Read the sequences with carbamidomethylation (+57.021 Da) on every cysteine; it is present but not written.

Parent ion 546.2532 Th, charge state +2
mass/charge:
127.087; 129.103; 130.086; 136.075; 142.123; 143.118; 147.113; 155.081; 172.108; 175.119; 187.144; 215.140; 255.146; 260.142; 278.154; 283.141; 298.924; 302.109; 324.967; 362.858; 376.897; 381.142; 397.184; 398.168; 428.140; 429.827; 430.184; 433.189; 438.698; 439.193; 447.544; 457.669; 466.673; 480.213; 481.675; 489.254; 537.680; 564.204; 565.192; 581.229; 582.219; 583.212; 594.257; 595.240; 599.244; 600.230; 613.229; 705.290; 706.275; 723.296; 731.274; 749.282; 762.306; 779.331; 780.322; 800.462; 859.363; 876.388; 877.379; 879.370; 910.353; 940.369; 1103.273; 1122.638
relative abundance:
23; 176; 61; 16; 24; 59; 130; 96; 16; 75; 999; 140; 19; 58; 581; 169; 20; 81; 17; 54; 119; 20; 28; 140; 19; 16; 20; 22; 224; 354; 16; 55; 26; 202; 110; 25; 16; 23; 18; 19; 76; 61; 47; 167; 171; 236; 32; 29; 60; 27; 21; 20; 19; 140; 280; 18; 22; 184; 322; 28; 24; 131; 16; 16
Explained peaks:
147.113: y1
278.154: y2
480.213: y4
595.240: y5
723.296: y6
780.322: y7
877.379: y8
439.193: y8++
215.140: b2
129.103: y1-H2O
130.086: y1-NH3
260.142: y2-H2O
705.290: y6-H2O
706.275: y6-NH3
762.306: y7-H2O
859.363: y8-H2O
430.184: y8-H2O++
187.144: a2
127.087: internal-PG-CO
155.081: internal-PG
283.141: internal-PGQ
398.168: internal-PGQN[Deamidated]
600.230: internal-PGQN[Deamidated]SD
Likeliest peptide: TLPGQN[Deamidated]SDMK
Certainty: very likely, 85%
Other contenders: TLPGQ[Deamidated]NSDMK (long shot, 15%)
The site of the modification is ambiguous.
Modified residues: deamidation on N6 | Molecular formula: C44H74N12O18S | Monoisotopic mass: 1090.4965 Da | Matched intensity: 67% | Organism: Homo sapiens | Residues whose order the peaks leave open: T1-L2, S7-D8

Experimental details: Sample species: Homo sapiens. The protein sample was treated with trypsin for digestion. Spectra were acquired by HCD fragmentation.